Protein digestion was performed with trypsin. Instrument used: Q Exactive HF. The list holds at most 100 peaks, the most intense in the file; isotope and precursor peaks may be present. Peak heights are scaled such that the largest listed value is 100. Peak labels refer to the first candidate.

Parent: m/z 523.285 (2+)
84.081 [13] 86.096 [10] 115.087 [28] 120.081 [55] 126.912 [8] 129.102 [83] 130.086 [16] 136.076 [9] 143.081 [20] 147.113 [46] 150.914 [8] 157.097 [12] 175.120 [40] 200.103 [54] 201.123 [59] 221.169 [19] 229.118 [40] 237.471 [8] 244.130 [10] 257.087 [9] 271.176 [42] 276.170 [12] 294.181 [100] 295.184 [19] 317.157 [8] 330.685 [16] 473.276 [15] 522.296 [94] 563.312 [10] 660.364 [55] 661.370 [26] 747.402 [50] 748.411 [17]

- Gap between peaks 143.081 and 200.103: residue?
  Gap: 57.022 | Match: glycine (G) | Residue mass: 57.021

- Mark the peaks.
  175.120 y1 +R | 276.170 y2 +T | 563.312 y5 +STV | 660.364 y6 +P | 330.685 y6(2+) | 747.402 y7 +S | 143.081 b2 +AA | 200.103 b3 +G | 115.087 a2 | 244.130 GVS internal | 661.370 y6+i | 748.411 y7+i

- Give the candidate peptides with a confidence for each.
  AAGVSPSTVTR, 99%

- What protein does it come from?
  HTH-type transcriptional regulator MalR (malR, P0A4T1, Streptococcus pneumoniae), residues 11 to 21.